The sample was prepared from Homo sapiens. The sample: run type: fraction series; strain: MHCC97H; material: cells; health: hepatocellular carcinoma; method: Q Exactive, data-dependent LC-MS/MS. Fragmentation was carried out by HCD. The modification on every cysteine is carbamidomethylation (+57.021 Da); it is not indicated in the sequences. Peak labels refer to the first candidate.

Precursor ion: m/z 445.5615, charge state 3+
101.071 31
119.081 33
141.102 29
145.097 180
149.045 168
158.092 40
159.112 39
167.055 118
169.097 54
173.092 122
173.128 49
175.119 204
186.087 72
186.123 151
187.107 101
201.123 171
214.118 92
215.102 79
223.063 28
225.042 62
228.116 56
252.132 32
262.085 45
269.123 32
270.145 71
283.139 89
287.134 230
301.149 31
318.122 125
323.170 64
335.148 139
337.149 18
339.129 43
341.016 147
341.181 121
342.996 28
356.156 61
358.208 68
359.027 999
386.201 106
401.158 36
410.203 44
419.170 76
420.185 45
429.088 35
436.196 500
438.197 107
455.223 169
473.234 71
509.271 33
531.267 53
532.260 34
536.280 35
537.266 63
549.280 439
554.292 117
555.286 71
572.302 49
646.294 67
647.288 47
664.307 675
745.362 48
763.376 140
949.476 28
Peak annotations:
  175.119 y1 +R
  335.148 y2 +C
  436.196 y3 +T
  549.280 y4 +L
  664.307 y5 +D
  763.376 y6 +V
  949.476 y8 +SV
  173.092 b2 +TA
  287.134 b3 +N
  386.201 b4 +V
  473.234 b5 +S
  572.302 b6 +V
  158.092 y1-NH3
  318.122 y2-NH3
  419.170 y3-NH3
  531.267 y4-H2O
  646.294 y5-H2O
  745.362 y6-H2O
  269.123 b3-H2O
  455.223 b5-H2O
  554.292 b6-H2O
  145.097 a2
  358.208 a4
  159.112 int(VS-CO)
  169.097 int(VS-H2O)
  186.087 int(AN)
  186.123 int(NV-CO)
  187.107 int(VS)
  214.118 int(NV)
  215.102 int(VD)
  262.085 int(TC)
  283.139 int(NVS-H2O)
  301.149 int(NVS)
Interpretation: TANVSVVDLTCR, probability 99%
Modified residues: only the fixed ones
Theoretical neutral mass: 1333.6660 Da
Precursor error: -2.5 ppm
Species: Homo sapiens
Precursor neutral mass: 1333.663 Da
Stretches of unproven order: T1-A2